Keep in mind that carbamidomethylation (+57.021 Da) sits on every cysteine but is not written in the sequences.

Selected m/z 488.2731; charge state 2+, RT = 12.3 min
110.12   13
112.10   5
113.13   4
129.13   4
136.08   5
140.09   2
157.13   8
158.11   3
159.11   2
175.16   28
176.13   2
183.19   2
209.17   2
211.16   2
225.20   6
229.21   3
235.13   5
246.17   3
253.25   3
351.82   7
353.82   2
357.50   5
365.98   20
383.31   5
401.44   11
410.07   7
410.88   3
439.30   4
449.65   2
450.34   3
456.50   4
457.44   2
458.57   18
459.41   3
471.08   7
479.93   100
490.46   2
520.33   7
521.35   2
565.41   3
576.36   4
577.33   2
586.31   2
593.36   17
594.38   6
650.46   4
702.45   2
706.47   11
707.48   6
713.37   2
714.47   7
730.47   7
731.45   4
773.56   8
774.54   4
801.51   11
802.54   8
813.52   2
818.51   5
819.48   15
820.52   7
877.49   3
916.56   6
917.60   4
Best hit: RLWHHAR
How sure: confident
Monoisotopic mass: 974.5311 Da
Cleavages seen: 6 of 6
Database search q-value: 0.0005
Protein's organism: Toxoplasma gondii
Order taken from the database: none
Annotated peaks: 175.16 is y1; 246.17 is y2; 383.31 is y3; 520.33 is y4; 706.47 is y5; 819.48 is y6; 593.36 is b4; 730.47 is b5; 365.98 is b5²⁺; 801.51 is b6; 401.44 is b6²⁺; 157.13 is y1-H2O; 229.21 is y2-NH3; 253.25 is b2-NH3; 439.30 is b3-NH3; 576.36 is b4-NH3; 713.37 is b5-NH3; 129.13 is a1; 565.41 is a4; 702.45 is a5; 110.12 is imm. H; 159.11 is imm. W; 521.35 is y4 M+1; 594.38 is b4 M+1; 707.48 is y5 M+1; 731.45 is b5 M+1; 820.52 is y6 M+1

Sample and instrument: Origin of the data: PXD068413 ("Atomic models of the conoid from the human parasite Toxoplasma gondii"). Organism: Toxoplasma gondii. Enzyme used for proteolysis: trypsin. The spectra were recorded on Orbitrap Eclipse. The fragment scans are low resolution (about ±0.5 m/z).